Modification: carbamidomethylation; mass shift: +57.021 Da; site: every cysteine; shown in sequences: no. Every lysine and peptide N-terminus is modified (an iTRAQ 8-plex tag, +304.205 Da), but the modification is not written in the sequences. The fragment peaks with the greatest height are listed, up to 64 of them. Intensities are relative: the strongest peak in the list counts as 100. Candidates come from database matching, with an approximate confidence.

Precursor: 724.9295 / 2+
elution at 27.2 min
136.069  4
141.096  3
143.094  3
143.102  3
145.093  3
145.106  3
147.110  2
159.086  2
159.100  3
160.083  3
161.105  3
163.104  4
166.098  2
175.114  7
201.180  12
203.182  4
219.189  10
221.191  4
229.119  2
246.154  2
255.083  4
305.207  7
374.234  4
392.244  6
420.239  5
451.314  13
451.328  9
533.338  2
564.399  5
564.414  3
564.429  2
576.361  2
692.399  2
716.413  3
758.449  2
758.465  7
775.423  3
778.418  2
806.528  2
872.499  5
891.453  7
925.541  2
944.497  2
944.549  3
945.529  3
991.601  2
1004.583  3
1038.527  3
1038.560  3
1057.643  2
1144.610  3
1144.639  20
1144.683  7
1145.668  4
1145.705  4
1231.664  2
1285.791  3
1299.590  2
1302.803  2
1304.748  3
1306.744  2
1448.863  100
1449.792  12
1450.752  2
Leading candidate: SLADSLLAQAR
Chance of being right: 0.90
Modifications: only the fixed ones | Mass error: +9.9 ppm | Explained intensity: 5% | Bonds covered: 7 of 10 | Neutral mass: 1447.844 Da
Peak annotations:
- 392.244: b1
- 1004.583: b7
- 246.154: y2
- 576.361: b3
- 758.449: y7
- 778.418: b5
- 944.497: y9

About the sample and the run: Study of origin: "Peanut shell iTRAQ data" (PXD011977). The sample was obtained from Arachis hypogaea. Conditions of this sample: run type: fraction series; material: shell; extract: high-pH reversed-phase peptide fraction; itraq channels: mixed treatment conditions. Digestion of the proteins employed trypsin. MS/MS acquired on TripleTOF 5600.